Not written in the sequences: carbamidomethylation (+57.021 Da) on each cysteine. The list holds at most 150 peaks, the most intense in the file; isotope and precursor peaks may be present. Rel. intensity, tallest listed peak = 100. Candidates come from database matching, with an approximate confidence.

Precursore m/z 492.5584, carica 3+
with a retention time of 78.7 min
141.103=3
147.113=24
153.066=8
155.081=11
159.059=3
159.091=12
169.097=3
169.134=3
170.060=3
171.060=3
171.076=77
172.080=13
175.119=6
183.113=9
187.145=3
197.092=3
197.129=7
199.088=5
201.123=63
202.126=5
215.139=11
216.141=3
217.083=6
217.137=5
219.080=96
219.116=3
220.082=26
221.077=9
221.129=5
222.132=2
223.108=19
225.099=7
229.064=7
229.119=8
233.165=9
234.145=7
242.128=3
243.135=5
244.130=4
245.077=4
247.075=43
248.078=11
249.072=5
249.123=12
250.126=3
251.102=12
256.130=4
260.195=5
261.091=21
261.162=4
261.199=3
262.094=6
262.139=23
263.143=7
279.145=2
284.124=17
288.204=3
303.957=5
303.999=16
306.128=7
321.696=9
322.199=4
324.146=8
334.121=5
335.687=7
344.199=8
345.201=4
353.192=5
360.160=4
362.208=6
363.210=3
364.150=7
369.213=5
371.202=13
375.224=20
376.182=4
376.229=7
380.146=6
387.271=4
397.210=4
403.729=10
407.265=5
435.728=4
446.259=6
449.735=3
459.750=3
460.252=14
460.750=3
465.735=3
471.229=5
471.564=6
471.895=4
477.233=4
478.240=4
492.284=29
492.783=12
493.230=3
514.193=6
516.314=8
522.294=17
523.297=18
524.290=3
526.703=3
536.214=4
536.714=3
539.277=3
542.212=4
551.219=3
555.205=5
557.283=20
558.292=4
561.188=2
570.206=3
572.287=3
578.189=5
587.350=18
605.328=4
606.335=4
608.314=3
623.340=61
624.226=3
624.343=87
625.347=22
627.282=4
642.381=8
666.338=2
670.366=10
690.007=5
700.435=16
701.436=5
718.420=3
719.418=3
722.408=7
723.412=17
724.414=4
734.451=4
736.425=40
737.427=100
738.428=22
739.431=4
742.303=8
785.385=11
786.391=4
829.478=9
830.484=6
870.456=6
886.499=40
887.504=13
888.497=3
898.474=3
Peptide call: M(+15.99)WDELDLWHSK
Confidence: probable, 90%
Modified residues: oxidation on M1
Molecular formula: C67H94N16O20S
Precursor error: -1.2 ppm
Intensity explained: 11%
Bond coverage: 8 of 10
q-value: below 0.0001
Organism: Bos taurus
Neutral mass: 1474.653 Da
Order not fixed by the main ion series: M1-W2, D3-E4
Interpreted peaks: 147.113 = y1, 557.283 = y4, 371.202 = y3, 159.091 = imm W, 785.385 = y6, 670.366 = y5, 742.303 = b6-CH4SO, 335.687 = y5++, 306.128 = a2, 234.145 = y2, 471.564 = precursor-CH4SO+++ isotope, 514.193 = b4-CH4SO, 471.229 = precursor-CH4SO+++, 578.189 = b4, 353.192 = y3-H2O, 334.121 = b2, 471.895 = precursor-CH4SO+++ 2nd isotope, 786.391 = y6 isotope, 449.735 = y7++, 898.474 = y7, 539.277 = y4-H2O, 279.145 = y4++

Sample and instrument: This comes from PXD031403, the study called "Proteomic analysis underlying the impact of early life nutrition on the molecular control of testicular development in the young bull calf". Sample: Bos taurus. Conditions of this sample: material: testes parenchyma. Enzyme used for proteolysis: trypsin. Instrument and fragmentation method: Q Exactive, HCD.